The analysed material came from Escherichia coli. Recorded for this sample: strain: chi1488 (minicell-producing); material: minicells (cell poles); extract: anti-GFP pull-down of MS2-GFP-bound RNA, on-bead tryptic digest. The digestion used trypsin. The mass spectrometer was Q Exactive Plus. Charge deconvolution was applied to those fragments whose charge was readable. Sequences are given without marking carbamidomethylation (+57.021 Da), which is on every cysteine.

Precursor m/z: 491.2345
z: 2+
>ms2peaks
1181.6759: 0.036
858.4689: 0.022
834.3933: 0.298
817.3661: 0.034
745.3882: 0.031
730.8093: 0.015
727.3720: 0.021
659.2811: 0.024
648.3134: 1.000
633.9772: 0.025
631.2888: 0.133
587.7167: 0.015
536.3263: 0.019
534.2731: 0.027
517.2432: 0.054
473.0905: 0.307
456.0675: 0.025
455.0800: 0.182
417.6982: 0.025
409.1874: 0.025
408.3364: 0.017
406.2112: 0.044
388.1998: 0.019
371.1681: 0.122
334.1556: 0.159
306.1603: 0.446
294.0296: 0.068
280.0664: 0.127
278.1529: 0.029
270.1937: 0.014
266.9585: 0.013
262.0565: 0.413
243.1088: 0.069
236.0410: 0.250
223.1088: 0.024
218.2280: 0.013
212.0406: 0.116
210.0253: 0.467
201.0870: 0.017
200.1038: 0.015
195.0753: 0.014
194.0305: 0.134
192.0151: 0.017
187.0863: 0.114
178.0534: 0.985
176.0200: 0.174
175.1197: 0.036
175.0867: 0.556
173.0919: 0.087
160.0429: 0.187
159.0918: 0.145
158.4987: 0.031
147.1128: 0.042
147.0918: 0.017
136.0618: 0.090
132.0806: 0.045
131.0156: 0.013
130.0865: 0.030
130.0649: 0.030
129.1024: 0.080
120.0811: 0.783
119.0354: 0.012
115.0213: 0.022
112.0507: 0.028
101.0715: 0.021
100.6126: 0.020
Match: FWNQQMK (0.99)
PTMs: none; Precursor error: +0.6 ppm; Backbone bonds with an ion: 6 of 6; From protein: Periplasmic beta-glucosidase (bglX, P33363); Protein's organism: Escherichia coli; Neutral mass: 980.454 Da; Order not fixed by the main ion series: none
Fragment annotation: 147.1128 is y1, 278.1529 is y2, 406.2112 is y3, 534.2731 is y4, 648.3134 is y5, 834.3933 is y6, 417.6982 is y6²⁺, 334.1556 is b2, 129.1024 is y1-H2O, 130.0865 is y1-NH3, 388.1998 is y3-H2O, 517.2432 is y4-NH3, 631.2888 is y5-NH3, 817.3661 is y6-NH3, 409.1874 is y6-NH3²⁺, 306.1603 is a2, 371.1681 is int(NQQ), 101.0715 is imm Q, 120.0811 is imm F, 159.0918 is imm W